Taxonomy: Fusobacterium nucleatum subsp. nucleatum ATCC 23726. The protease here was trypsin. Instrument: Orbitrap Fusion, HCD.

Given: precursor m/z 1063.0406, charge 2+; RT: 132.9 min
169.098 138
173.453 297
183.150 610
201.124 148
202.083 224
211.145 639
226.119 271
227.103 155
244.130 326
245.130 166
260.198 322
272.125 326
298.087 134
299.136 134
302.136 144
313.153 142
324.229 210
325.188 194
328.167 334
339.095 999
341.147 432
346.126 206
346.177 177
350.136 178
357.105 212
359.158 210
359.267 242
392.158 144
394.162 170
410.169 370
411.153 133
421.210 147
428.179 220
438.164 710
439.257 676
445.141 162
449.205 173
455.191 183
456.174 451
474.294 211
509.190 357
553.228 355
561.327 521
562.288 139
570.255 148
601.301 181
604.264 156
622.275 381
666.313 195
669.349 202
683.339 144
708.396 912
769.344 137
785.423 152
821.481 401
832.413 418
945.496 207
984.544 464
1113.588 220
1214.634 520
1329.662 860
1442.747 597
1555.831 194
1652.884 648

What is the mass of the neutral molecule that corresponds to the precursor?
Mass (neutral) 2124.067 Da, computed as (m/z − 1.00728) × 2.

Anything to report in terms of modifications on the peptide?
Modified: yes (deamidation on N1).

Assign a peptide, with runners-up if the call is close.
* N(+0.98)GVSNPLLDTEYIFSDVLK (highly likely)

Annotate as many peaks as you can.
{"183.150": "int PL-CO", "202.083": "int SN", "211.145": "int PL", "244.130": "a3", "260.198": "y2", "272.125": "b3", "299.136": "int SNP", "302.136": "int SDV", "324.229": "int PLL", "325.188": "int NPL", "341.147": "b4-H2O", "346.126": "int DTE", "350.136": "int FSD", "359.158": "b4", "359.267": "y3", "394.162": "int TEY", "439.257": "int PLLD", "449.205": "int FSDV", "455.191": "b5-H2O", "456.174": "b5-NH3", "474.294": "y4", "509.190": "int DTEY", "553.228": "b6-NH3", "561.327": "y5", "570.255": "b6", "666.313": "b7-NH3", "669.349": "int PLLDTE", "683.339": "b7", "708.396": "y6", "821.481": "y7", "984.544": "y8", "1113.588": "y9", "1214.634": "y10", "1329.662": "y11", "1442.747": "y12", "1555.831": "y13", "1652.884": "y14"}